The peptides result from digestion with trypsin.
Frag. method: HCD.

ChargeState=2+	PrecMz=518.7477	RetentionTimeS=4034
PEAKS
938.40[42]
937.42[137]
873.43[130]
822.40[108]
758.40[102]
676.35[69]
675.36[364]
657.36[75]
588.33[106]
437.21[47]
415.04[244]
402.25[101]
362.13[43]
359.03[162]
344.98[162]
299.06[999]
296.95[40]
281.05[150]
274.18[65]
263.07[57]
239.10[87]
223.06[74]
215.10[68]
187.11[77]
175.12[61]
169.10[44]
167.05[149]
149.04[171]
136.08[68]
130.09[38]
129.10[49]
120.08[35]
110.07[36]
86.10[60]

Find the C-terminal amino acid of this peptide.
Arginine (R)

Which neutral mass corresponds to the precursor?
Mass (neutral) 1035.481 Da, computed as (m/z − 1.00728) × 2.

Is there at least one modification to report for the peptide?
Yes; oxidation on M3.

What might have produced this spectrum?
VDM(+15.99)SWQVR [99%]

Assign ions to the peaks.
175.12 [y1]; 187.11 [a2]; 215.10 [b2]; 274.18 [y2]; 402.25 [y3]; 588.33 [y4]; 675.36 [y5]; 822.40 [y6]; 937.42 [y7]

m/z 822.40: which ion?
The annotation at m/z 822.40 is y6, which stands for the last 6 residues (MSWQVR), charge 1+.